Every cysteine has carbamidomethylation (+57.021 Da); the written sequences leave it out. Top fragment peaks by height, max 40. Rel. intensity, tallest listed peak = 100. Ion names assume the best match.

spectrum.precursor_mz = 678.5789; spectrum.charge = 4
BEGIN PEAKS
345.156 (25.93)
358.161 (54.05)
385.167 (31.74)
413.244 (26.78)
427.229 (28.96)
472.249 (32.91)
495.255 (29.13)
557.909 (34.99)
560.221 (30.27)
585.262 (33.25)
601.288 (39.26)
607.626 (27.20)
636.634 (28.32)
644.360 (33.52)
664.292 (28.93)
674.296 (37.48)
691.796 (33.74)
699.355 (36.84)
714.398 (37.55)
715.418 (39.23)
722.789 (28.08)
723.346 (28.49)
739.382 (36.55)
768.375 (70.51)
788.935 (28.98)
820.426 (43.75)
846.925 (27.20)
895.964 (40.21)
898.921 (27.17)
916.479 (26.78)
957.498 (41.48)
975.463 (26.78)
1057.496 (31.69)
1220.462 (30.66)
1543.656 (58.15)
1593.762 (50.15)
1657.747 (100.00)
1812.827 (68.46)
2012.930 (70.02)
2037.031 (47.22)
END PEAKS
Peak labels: 358.161 is internal LED, 472.249 is y4, 699.355 is b6, 722.789 is y11^2, 723.346 is y6, 768.375 is b7-18, 1543.656 is y12, 1812.827 is y15, 2012.930 is y17
Peptide candidates:
1) ILEDLDSLGVLVCYM[Oxidation]HNHNHSTK [fairly high, 90%]
Modified residues: oxidation on M15
Elemental formula: C116H183N33O38S2
Precursor mass error: +0.8 ppm
Matched intensity: 29%
Cleavages seen: 6 of 22
Source protein: Acyl-coenzyme A thioesterase 9, mitochondrial (Acot9, Q9R0X4)
Order not shown by the fragments: I1-D6, S7-L8, G9-L11, C13-N17, H18-N19, H20-K23

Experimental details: The material is from Mus musculus. Experimental condition: material: sperm from caudal epididymis; time: 8 weeks old; multiplexed genotypes: Tmem232 knockout and wild type. Digestion: trypsin. Instrument for these spectra: timsTOF Pro. The software merged each recognised isotope cluster into one peak at charge 1.